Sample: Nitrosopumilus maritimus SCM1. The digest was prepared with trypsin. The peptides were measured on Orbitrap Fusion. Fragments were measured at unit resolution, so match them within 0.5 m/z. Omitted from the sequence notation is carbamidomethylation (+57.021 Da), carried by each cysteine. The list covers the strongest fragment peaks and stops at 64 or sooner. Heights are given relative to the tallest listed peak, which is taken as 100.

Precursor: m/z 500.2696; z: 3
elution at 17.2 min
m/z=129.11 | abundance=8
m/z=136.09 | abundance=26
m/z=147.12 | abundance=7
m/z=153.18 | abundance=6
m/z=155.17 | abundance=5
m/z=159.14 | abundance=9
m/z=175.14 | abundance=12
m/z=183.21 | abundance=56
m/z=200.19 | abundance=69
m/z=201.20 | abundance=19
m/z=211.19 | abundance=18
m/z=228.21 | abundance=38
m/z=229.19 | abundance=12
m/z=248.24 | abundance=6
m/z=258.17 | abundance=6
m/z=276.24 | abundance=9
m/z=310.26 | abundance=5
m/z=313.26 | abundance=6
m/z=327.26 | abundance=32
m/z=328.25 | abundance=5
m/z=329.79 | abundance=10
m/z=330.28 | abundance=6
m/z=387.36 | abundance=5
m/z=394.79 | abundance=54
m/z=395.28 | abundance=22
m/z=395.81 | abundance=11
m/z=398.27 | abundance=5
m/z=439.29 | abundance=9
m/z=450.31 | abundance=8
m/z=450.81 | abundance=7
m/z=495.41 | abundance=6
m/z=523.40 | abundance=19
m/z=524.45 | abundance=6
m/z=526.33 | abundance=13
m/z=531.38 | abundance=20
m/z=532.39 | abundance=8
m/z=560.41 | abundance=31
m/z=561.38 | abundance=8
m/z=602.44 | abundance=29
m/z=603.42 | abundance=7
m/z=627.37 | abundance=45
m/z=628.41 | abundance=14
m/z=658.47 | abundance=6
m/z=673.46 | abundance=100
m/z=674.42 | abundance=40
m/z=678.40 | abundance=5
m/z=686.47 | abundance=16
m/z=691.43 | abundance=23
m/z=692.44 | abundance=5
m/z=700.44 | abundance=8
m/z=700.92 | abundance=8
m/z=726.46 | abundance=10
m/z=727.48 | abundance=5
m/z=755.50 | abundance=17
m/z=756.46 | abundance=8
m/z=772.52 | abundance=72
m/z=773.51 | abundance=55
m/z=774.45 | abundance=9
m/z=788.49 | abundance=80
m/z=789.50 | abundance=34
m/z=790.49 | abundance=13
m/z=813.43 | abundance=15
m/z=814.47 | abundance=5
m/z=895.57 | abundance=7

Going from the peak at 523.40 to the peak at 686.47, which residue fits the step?
The distance between the peaks is 163.07, which fits the residue mass of tyrosine (Y), 163.06.

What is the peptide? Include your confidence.
VGRPLYSVTSYEK
Match confidence: 0.99

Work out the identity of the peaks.
y1 +K (147.12) | y2 +E (276.24) | y3 +Y (439.29) | y4 +S (526.33) | y5 +T (627.37) | y6 +V (726.46) | y7 +S (813.43) | y12^2 (700.44) | b3 +VGR (313.26) | b5 +PL (523.40) | b6 +Y (686.47) | b7^2 +S (387.36) | y2-H2O (258.17) | y7-H2O^2 (398.27) | y12-H2O^2 (691.43) | b7-H2O (755.50) | a5 (495.41) | imm(Y) (136.09) | b5 13C (524.45) | y5 13C (628.41) | y6 13C (727.48) | b7-H2O 13C (756.46) | y7 13C (814.47)

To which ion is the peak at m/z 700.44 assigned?
The peak at m/z 700.44 is y12^2: the last 12 residues (GRPLYSVTSYEK), charge 2+.

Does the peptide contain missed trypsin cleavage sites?
No missed cleavages.